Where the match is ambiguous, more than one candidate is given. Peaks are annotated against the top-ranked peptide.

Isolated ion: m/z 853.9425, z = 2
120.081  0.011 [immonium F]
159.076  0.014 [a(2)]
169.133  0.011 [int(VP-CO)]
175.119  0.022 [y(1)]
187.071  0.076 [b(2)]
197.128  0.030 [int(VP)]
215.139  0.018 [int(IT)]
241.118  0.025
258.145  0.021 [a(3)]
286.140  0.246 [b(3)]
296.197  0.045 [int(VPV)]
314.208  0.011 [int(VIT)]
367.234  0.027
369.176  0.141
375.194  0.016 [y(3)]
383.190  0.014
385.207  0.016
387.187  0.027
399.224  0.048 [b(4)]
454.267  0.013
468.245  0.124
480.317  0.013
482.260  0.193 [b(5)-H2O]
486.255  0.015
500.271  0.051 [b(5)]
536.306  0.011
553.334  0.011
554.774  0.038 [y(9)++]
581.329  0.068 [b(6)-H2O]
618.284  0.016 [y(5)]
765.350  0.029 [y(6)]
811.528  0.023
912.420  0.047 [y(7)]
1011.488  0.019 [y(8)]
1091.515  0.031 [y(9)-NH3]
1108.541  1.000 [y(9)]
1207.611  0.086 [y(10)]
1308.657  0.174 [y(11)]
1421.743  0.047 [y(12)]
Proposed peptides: {"DAVITVPVFFN(+0.98)QAER": "low", "DAVITVPVFFNQ(+0.98)AER": "low"}
Taxon: Homo sapiens
Precursor neutral mass: 1705.870 Da

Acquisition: organism=Homo sapiens. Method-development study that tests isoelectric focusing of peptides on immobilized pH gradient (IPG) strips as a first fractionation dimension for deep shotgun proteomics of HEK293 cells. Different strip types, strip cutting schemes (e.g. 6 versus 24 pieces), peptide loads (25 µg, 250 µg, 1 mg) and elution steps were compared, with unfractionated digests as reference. Sample details: run type: fraction series; strain: HEK293; material: cells; fraction: 05. The sample was digested using trypsin. Precursors were fragmented using HCD.